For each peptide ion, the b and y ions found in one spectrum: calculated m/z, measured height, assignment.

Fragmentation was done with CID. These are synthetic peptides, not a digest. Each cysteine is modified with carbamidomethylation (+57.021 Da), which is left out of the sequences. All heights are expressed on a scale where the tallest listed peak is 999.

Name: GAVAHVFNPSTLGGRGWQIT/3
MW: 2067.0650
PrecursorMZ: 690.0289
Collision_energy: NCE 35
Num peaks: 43
228.13 1 b3
233.15 26 y2
268.15 4 b6 2+
299.17 2 b4
361.21 43 y3
409.22 3 y7 2+
436.23 5 b5
437.73 8 y8 2+
447.24 11 b9 2+
490.75 13 b10 2+
494.27 12 y9 2+
535.30 12 b6
541.27 22 b11 2+
544.80 9 y10 2+
547.29 10 y4
588.31 3 y11 2+
597.82 119 b12 2+
604.31 20 y5
626.33 75 b13 2+
636.84 31 y12 2+
654.84 22 b14 2+
682.37 6 b7
732.89 44 b15 2+
760.41 7 y6
761.40 25 b16 2+
767.39 7 y14 2+
796.41 15 b8
816.93 5 y15 2+
817.43 42 y7
854.44 394 b17 2+
874.45 87 y8
885.46 3 y16 2+
893.46 4 b9
918.47 999 b18 2+
970.51 4 y18 2+
980.49 7 b10
987.54 9 y9
1006.03 2 y19 2+
1081.54 7 b11
1088.58 7 y10
1194.63 5 b12
1251.65 2 b13
1308.67 1 b14

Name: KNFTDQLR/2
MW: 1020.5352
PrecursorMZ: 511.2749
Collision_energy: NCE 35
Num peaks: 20
175.12 45 y1
243.15 38 b2
246.13 2 b4 2+
266.15 1 y4 2+
288.20 32 y2
316.67 1 y5 2+
367.68 1 b6 2+
390.21 36 y6 2+
390.21 36 b3
416.26 434 y3
424.22 4 b7 2+
447.23 12 y7 2+
491.26 15 b4
531.29 114 y4
606.29 233 b5
632.34 310 y5
734.35 10 b6
779.40 516 y6
847.43 36 b7
893.45 999 y7

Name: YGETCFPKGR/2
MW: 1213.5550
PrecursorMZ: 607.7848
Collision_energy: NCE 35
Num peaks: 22
175.12 67 y1
221.09 109 b2
232.14 136 y2
350.13 134 b3
360.24 80 y3
382.70 51 y6 2+
433.22 572 y7 2+
451.18 129 b4
457.29 999 y4
492.22 106 b8 2+
497.74 363 y8 2+
526.25 609 y9 2+
604.36 137 y5
611.21 14 b5
758.28 153 b6
764.39 486 y6
855.33 46 b7
865.43 385 y7
983.43 52 b8
994.48 60 y8
1040.45 168 b9
1051.50 148 y9

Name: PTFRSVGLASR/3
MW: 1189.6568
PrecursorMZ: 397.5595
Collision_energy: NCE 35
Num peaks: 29
167.10 4 y3 2+
175.12 20 y1
199.11 93 b2
223.64 17 y4 2+
251.64 39 b4 2+
252.15 39 y5 2+
262.15 56 y2
295.16 44 b5 2+
301.68 4 y6 2+
333.19 272 y3
344.69 177 b6 2+
345.20 177 y7 2+
346.18 13 b3
373.20 40 b7 2+
423.25 48 y8 2+
446.27 58 y4
465.26 23 b9 2+
496.79 895 y9 2+
502.28 12 b4
503.29 334 y5
508.78 7 b10 2+
547.31 999 y10 2+
589.31 22 b5
602.36 12 y6
688.38 44 b6
689.39 35 y7
745.40 50 b7
858.48 9 b8
929.52 2 b9

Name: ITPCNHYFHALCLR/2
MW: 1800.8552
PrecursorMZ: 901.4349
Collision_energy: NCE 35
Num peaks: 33
288.20 4 y2
312.19 1 b3
448.23 20 y3
458.74 2 y7 2+
472.22 3 b4
517.23 1 b8 2+
540.28 2 y8 2+
561.32 25 y4
586.27 2 b5
608.81 8 y9 2+
621.28 3 b10 2+
632.35 40 y5
665.83 22 y10 2+
723.32 17 b6
745.84 8 y11 2+
769.41 66 y6
794.37 999 y12 2+
814.38 7 b13 2+
844.89 64 y13 2+
886.39 24 b7
916.48 79 y7
1033.46 20 b8
1079.55 69 y8
1170.51 15 b9
1216.60 30 y9
1241.55 11 b10
1330.65 18 y10
1354.64 16 b11
1490.68 7 y11
1514.67 2 b12
1587.73 15 y12
1627.75 6 b13
1688.78 1 y13

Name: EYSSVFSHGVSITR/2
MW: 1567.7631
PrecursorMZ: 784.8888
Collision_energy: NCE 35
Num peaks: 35
276.17 48 y2
293.11 32 b2
380.15 17 b3
385.22 84 y7 2+
389.25 26 y3
428.74 24 y8 2+
467.18 36 b4
469.21 6 b8 2+
476.28 282 y4
502.27 130 y9 2+
547.25 3 b10 2+
551.80 88 y10 2+
566.25 62 b5
575.35 124 y5
590.77 22 b11 2+
595.32 185 y11 2+
632.37 639 y6
638.84 544 y12 2+
647.31 9 b12 2+
713.31 48 b6
720.37 311 y13 2+
769.43 606 y7
800.35 16 b7
856.46 718 y8
937.41 162 b8
994.43 57 b9
1003.53 999 y9
1093.49 192 b10
1102.60 186 y10
1180.53 27 b11
1189.63 83 y11
1276.66 115 y12
1293.61 44 b12
1394.66 40 b13
1439.73 3 y13

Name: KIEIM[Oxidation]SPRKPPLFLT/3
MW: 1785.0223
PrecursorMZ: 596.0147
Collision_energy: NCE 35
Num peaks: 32
186.12 1 b3 2+
233.15 39 y2
242.19 17 b2
316.18 10 b5 2+
359.69 5 b6 2+
371.23 19 b3
380.22 15 y3
408.22 50 b7 2+
408.25 50 y7 2+
484.31 33 b4
486.27 59 b8 2+
486.31 59 y8 2+
493.30 26 y4
578.35 282 y10 2+
590.35 67 y5
631.35 26 b5
647.37 31 b11 2+
651.87 16 y11 2+
687.41 33 y6
703.91 144 b12 2+
708.41 125 y12 2+
718.38 27 b6
772.93 677 y13 2+
777.45 160 b13 2+
815.43 19 b7
815.50 19 y7
829.47 999 y14 2+
833.99 414 b14 2+
971.53 16 b8
971.60 16 y8
1068.66 1 y9
1155.69 2 y10

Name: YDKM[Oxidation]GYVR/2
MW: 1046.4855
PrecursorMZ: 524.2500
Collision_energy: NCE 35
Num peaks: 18
175.12 65 y1
274.19 42 y2
279.10 43 b2
306.13 2 b5 2+
321.16 3 y5 2+
385.20 999 y6 2+
407.19 103 b3
437.19 37 b7 2+
437.25 37 y3
442.72 315 y7 2+
494.27 395 y4
554.23 73 b4
611.25 21 b5
641.31 482 y5
769.40 133 y6
774.31 31 b6
873.38 75 b7
884.43 31 y7

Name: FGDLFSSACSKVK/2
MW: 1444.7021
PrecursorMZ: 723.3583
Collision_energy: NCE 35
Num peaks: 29
205.10 5 b2
246.18 32 y2
320.12 245 b3
346.69 12 y6 2+
374.28 24 y3
390.21 6 y7 2+
433.21 99 b4
461.31 77 y4
507.26 92 y9 2+
563.80 300 y10 2+
580.28 156 b5
600.77 13 b11 2+
621.31 338 y11 2+
621.34 338 y5
649.82 155 y12 2+
650.31 96 b12 2+
667.31 321 b6
754.34 25 b7
779.41 299 y7
825.38 30 b8
866.44 999 y8
985.41 18 b9
1013.51 727 y9
1072.44 32 b10
1126.59 50 y10
1200.54 117 b11
1241.62 14 y11
1298.64 53 y12
1299.60 213 b12

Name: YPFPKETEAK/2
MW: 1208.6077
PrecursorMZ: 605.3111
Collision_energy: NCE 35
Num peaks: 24
218.15 241 y2
261.12 146 b2
317.17 4 b5 2+
347.19 5 y3
353.19 49 y6 2+
401.72 86 y7 2+
408.19 159 b3
432.22 3 b7 2+
448.24 88 y4
475.25 817 y8 2+
496.74 4 b8 2+
505.24 13 b4
523.78 623 y9 2+
532.26 24 b9 2+
577.28 57 y5
633.34 18 b5
705.38 63 y6
762.38 50 b6
802.43 999 y7
863.43 14 b7
949.50 377 y8
992.47 537 b8
1046.55 41 y9
1063.51 166 b9

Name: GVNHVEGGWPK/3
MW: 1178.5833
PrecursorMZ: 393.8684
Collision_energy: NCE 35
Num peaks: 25
122.59 1 y2 2+
147.11 26 y1
157.10 758 b2
244.14 193 y4 2+
244.17 193 y2
254.14 55 b5 2+
271.14 25 b3
272.65 216 y5 2+
318.66 544 b6 2+
337.17 169 y6 2+
347.17 72 b7 2+
408.20 62 b4
430.24 72 y3
455.23 135 y8 2+
468.72 88 b9 2+
487.27 104 y4
507.27 207 b5
517.25 78 b10 2+
544.29 999 y5
636.31 85 b6
673.33 161 y6
693.33 10 b7
750.35 6 b8
772.40 38 y7
936.43 2 b9

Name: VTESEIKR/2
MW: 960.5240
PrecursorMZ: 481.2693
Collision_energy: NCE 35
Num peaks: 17
175.12 208 y1
201.12 377 b2
273.17 13 y4 2+
303.21 104 y2
330.17 100 b3
381.21 640 y6 2+
394.21 97 b7 2+
416.30 241 y3
417.20 344 b4
431.74 741 y7 2+
545.34 223 y4
546.24 47 b5
632.37 684 y5
659.32 48 b6
761.42 999 y6
787.42 100 b7
862.46 159 y7

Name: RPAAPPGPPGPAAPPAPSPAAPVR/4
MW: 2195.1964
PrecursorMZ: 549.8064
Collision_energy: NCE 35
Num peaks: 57
175.12 9 y1
186.12 3 y3 2+
198.62 2 b4 2+
221.64 3 y4 2+
247.15 16 b5 2+
254.16 12 b2
257.16 2 y5 2+
274.19 10 y2
295.67 5 b6 2+
305.69 36 y6 2+
324.18 57 b7 2+
325.20 17 b3
349.20 4 y7 2+
371.24 23 y3
372.71 505 b8 2+
396.24 195 b4
397.73 56 y8 2+
421.24 172 b9 2+
433.25 25 y9 2+
442.28 30 y4
449.75 724 b10 2+
493.29 32 b5
498.27 31 b11 2+
513.31 74 y5
530.30 64 y11 2+
533.79 123 b12 2+
565.82 14 y12 2+
569.31 209 b13 2+
590.34 8 b6
601.34 95 y13 2+
610.37 28 y6
617.84 28 b14 2+
647.36 880 b7
649.86 144 y14 2+
666.36 5 b15 2+
678.38 39 y15 2+
697.40 29 y7
701.88 999 b16 2+
726.90 299 y16 2+
744.42 84 b8
750.41 3 b17 2+
775.43 14 y17 2+
793.93 44 b18 2+
794.45 44 y8
841.47 2 b9
852.47 2 y19 2+
865.49 2 y9
877.97 2 b20 2+
898.49 132 b10
913.49 3 b21 2+
936.51 1 y21 2+
962.54 2 y10
1011.55 1 b23 2+
1059.59 3 y11
1066.58 1 b12
1130.63 1 y12
1137.62 10 b13

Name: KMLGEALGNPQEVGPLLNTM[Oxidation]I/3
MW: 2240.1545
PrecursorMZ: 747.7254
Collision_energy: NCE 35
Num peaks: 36
260.14 17 b2
279.14 82 y2
280.15 22 b5 2+
372.21 16 b7 2+
373.23 35 b3
380.18 52 y3
430.25 34 b4
494.23 114 y4
506.27 25 b10 2+
559.29 81 b5
570.30 112 b11 2+
607.31 82 y5
630.33 91 b6
634.82 516 b12 2+
684.35 999 b13 2+
712.86 624 b14 2+
720.40 254 y6
743.41 2 b7
761.39 26 b15 2+
800.43 82 b8
817.45 335 y7
874.47 725 y8
874.47 725 b17 2+
914.48 223 b9
931.50 242 b18 2+
973.54 256 y9
1011.53 27 b10
1102.58 46 y10
1139.59 27 b11
1230.64 5 y11
1268.63 42 b12
1327.69 13 y12
1367.70 20 b13
1424.72 14 b14
1441.74 1 y13
1498.76 1 y14